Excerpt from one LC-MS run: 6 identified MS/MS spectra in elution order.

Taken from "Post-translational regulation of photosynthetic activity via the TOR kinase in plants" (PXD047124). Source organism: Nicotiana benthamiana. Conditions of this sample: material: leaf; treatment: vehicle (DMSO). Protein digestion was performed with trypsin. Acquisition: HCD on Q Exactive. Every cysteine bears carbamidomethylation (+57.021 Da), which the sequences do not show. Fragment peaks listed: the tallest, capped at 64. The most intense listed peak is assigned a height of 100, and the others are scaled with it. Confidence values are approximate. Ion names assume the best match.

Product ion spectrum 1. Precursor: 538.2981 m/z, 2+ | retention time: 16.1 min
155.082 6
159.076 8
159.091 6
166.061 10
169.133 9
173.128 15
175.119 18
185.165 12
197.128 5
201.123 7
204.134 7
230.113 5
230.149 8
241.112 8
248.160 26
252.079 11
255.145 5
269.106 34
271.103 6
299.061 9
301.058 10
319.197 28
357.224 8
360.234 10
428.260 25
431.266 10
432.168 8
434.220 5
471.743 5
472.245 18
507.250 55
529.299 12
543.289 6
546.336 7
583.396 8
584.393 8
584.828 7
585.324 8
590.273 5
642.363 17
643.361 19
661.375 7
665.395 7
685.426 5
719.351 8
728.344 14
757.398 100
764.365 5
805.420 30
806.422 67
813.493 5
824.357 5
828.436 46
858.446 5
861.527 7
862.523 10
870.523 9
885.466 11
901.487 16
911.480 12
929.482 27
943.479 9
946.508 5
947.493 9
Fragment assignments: y2 248.16, y3 319.20, y4 434.22, b2 201.12, b3 357.22, b6 757.40, b7 828.44, b8 929.48, y2-H2O 230.15, y7-NH3 858.45, b8-H2O 911.48, a2 173.13, a8 901.49, immonium W 159.09
Suggested sequence: SIRVWDATK 99%
Chemical formula: C48H78N14O14

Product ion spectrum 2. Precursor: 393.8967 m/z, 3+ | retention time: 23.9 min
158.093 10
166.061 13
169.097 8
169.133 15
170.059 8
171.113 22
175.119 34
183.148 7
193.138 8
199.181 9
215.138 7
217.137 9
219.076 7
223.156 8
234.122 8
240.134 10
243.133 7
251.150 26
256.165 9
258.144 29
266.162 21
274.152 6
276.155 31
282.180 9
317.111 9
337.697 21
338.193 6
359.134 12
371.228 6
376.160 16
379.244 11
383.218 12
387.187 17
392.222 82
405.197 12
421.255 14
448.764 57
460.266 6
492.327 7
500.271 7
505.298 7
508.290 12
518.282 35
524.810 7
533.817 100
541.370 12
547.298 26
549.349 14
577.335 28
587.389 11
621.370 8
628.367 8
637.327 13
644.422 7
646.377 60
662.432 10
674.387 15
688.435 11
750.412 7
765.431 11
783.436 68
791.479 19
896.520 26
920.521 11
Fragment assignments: y2 276.16, y3 405.20, y4 518.28, y5 646.38, y6 783.44, y6²⁺ 392.22, y7 896.52, y7²⁺ 448.76, y9²⁺ 533.82, y2-H2O 258.14, y3-H2O 387.19, y4-H2O 500.27, y5-H2O 628.37, y6-H2O 765.43, y6-H2O²⁺ 383.22, y9-H2O²⁺ 524.81, a3 256.17, int GI 171.11, int IE-CO 215.14, int IH-CO 223.16, int IE 243.13, int IH 251.15, int HK 266.16, int KIE 371.23, int IHK 379.24, int GIIH 421.26, int IIHK 492.33, int HKIE 508.29
Suggested sequence: (ac)-AGIIHKIEEK 99%
Chemical formula: C53H90N14O16

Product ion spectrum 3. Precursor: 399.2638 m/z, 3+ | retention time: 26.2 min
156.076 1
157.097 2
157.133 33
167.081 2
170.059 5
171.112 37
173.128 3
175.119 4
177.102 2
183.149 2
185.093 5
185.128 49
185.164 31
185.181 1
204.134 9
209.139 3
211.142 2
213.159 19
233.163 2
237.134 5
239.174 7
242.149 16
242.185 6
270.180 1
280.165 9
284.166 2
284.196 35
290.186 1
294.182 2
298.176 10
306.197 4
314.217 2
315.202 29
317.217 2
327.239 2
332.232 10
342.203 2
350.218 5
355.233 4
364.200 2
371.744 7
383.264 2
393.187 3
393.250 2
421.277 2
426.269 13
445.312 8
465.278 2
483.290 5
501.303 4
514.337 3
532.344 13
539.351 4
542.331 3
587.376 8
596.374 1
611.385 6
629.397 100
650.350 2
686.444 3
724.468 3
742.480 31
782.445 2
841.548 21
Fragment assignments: y2 204.13, y3 332.23, y4 445.31, y5 532.34, y6 629.40, y6²⁺ 315.20, y7 742.48, y7²⁺ 371.74, y8 841.55, y8²⁺ 421.28, b2 171.11, b3 242.15, b4 355.23, y3-H2O 314.22, y5-H2O 514.34, y6-H2O 611.39, y6-H2O²⁺ 306.20, y7-H2O 724.47, a4 327.24, int PS-CO 157.10, int AL-CO 157.13, int PS-H2O 167.08, int LP-CO 183.15, int PS 185.09, int AL 185.13, int LV-CO 185.16, int LP 211.14, int LV 213.16, int LK 242.19, int LPS-H2O 280.17, int VAL 284.20, int LPS 298.18, int VALV 383.26, int PSLK 426.27, int PSLKG 483.29
Suggested sequence: AVALVLPSLKGK 99%
Chemical formula: C56H102N14O14

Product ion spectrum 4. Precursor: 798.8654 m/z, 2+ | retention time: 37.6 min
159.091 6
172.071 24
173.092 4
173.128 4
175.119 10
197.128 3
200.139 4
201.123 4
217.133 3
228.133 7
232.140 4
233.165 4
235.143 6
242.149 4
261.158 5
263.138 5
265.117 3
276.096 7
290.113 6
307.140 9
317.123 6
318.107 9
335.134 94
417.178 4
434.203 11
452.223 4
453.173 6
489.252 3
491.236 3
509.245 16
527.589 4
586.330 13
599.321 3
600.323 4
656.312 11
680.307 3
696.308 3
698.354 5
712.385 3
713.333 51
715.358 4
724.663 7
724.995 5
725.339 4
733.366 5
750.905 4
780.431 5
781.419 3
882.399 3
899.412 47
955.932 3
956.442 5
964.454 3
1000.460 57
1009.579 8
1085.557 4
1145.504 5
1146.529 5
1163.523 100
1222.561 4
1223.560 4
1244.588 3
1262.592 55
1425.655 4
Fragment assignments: y1 175.12, y2 232.14, y4 452.22, y5 509.25, y6 656.31, y7 713.33, y8 899.41, y9 1000.46, y10 1163.52, y11 1262.59, y12 1425.66, b2 172.07, b3 335.13, b4 434.20, b10 1145.50, y7-NH3 696.31, y11-H2O 1244.59, b3-H2O 317.12, b3-NH3 318.11, b4-NH3 417.18, b6-H2O 680.31, a3 307.14, int YV-CO 235.14, int YV 263.14, int YT 265.12, immonium W 159.09
Suggested sequence: NGYVYTWGFGGYGR 99%
Chemical formula: C76H97N19O20

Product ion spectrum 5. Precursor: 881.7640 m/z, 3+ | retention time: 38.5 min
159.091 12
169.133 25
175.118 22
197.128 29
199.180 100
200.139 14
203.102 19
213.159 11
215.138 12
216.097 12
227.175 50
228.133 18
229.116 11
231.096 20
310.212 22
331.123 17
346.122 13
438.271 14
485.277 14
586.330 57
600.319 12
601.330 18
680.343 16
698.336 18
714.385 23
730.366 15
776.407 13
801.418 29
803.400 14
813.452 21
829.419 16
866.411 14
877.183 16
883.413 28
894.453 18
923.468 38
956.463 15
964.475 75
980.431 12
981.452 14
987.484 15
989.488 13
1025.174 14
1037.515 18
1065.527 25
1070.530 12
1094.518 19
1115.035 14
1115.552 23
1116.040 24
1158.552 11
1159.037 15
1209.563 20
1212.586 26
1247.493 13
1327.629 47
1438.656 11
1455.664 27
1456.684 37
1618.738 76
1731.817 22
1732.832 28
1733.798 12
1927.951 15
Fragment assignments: y3 438.27, y4 601.33, y5 730.37, y6 801.42, y7 964.48, y8 1065.53, y9 1212.59, y10 1327.63, y11 1455.66, y12 1618.74, y13 1731.82, y13²⁺ 866.41, y15 1927.95, y19²⁺ 1158.55, b2 227.18, y11-NH3 1438.66, b3-H2O 310.21, b7-H2O 698.34, b9-H2O 894.45, a2 199.18, int PV-CO 169.13, int PV 197.13, int TE-CO 203.10, int VI 213.16, int LT 215.14, int TE 231.10, int TED 346.12, y13+i 1732.83
Suggested sequence: LLTEDGSPVIYQDFTYAEYYKK 99%
Chemical formula: C124H179N25O39

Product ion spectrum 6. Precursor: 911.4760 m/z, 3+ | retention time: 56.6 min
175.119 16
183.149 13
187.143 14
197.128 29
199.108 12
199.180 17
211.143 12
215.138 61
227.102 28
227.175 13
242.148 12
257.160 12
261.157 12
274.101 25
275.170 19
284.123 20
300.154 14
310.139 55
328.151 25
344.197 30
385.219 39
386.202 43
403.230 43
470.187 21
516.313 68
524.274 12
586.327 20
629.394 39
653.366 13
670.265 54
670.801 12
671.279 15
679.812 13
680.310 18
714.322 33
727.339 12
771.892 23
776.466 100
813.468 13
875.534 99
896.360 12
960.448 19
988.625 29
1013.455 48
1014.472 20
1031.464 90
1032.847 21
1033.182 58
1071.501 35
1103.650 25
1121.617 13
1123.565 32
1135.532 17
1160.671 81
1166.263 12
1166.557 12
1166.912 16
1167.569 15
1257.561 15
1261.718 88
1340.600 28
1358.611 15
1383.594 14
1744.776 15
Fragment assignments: y2 275.17, y3 403.23, y4 516.31, y5 629.39, y6 776.47, y7 875.53, y8 988.63, y9 1103.65, y10 1160.67, y11 1261.72, b2 215.14, b9 960.45, b10 1031.46, b12 1257.56, b13 1358.61, b17 1744.78, y2-H2O 257.16, y3-H2O 385.22, y3-NH3 386.20, b2-H2O 197.13, b3-H2O 344.20, b10-H2O 1013.46, b13-H2O 1340.60, a2 187.14, int PE-CO 199.11, int IL-CO 199.18, int PE 227.10, int IL 227.18, int LQ 242.15, int TGD 274.10, int PGE 284.12, int PET-H2O 310.14, int PET 328.15, int PGEAD 470.19
Suggested sequence: ITFPGEADEAPETITGDIVFILQQK 99%
Chemical formula: C124H194N28O41